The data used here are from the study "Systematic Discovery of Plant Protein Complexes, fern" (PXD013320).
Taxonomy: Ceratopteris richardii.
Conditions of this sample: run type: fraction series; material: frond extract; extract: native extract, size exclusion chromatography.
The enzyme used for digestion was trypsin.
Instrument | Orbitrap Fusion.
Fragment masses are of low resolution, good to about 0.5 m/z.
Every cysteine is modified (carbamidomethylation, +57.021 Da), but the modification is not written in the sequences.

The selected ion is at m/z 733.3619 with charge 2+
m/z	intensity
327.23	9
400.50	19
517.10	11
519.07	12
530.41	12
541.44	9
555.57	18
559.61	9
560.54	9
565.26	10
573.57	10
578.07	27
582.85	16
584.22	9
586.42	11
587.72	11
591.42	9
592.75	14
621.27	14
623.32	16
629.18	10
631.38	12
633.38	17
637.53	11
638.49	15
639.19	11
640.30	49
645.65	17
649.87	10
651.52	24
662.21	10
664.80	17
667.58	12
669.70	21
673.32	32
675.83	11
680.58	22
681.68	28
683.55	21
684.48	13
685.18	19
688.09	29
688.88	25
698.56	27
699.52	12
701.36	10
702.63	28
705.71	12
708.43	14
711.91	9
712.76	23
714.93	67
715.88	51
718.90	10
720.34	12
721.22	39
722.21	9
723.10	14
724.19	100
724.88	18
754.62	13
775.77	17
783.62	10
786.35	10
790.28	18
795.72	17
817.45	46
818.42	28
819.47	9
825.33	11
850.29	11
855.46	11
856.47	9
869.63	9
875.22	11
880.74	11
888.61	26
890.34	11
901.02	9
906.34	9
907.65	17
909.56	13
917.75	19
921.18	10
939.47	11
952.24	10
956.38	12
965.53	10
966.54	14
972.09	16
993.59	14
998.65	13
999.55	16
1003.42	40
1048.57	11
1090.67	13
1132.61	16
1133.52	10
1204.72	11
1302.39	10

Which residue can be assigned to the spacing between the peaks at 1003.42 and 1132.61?
A gap of 129.19 fits glutamate (E), residue mass 129.04.

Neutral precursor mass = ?
By the relation M = (m/z − 1.00728) × 2, M is 1464.709 Da.

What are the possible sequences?
VSFEDASNVVEAAK - 99%

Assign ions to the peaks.
517.10 is y5; 578.07 is b5; 621.27 is a6; 640.30 is y12^2+; 724.19 is prec-18^2+; 817.45 is y8; 818.42 is y8 isotope; 850.29 is b8; 888.61 is y9; 1003.42 is y10; 1048.57 is b10; 1132.61 is y11; 1133.52 is y11 isotope

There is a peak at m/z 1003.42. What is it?
m/z 1003.42 is labelled y10, which refers to the last 10 residues (DASNVVEAAK), charge 1+.

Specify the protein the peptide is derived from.
NAD(P)-binding domain-containing protein (KP509_19G051100, A0A8T2SNV0), residues 262 to 275.

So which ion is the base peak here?
It is prec-18^2+ at m/z 724.19: the whole peptide after loss of water.

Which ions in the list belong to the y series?
y5, y8, y9, y10, y11 and y12.